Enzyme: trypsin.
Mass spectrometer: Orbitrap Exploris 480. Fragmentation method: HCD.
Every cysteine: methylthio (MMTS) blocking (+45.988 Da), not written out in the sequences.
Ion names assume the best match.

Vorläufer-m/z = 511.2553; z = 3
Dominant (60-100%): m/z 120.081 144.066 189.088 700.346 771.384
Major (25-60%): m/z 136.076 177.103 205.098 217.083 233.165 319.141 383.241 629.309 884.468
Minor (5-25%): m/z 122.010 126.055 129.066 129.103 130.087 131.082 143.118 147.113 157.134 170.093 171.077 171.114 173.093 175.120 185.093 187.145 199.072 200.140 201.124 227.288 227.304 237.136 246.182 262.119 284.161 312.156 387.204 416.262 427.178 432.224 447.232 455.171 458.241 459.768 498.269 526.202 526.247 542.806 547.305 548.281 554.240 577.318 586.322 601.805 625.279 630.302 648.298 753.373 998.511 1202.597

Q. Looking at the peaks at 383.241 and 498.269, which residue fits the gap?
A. Taking the difference yields 115.028, in agreement with aspartate (D), residue mass 115.027.

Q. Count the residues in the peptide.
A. Peptide length = 14 residues.

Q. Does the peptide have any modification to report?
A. No modifications to list.

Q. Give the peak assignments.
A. 771.384 y7, 700.346 y6, 189.088 a2, 120.081 F immonium, 217.083 b2, 319.141 internal GFN, 177.103 internal GF-CO, 629.309 y5, 884.468 y8, 383.241 y3, 205.098 internal GF, 262.119 internal FN, 998.511 y9, 312.156 b3-H2O, 147.113 y1, 199.072 b2-H2O, 432.224 internal IGFN, 455.171 internal AMDH, 498.269 y4, 129.103 y1-H2O, 130.087 y1-NH3, 237.136 internal HV, 601.805 y11++, 246.182 y2, 143.118 internal IG-CO, 753.373 y7-H2O, 648.298 b6, 1202.597 y11, 171.114 internal IG

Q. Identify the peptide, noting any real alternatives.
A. DTIGFNLAAMDHVK (secure, 99%)

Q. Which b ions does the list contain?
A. b2 and b6.

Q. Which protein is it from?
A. (thale cress) hypothetical protein (AT9943_LOCUS11677, A0A7G2EPF5), residues 463 to 476; the same sequence is also encoded elsewhere (other genes: 3).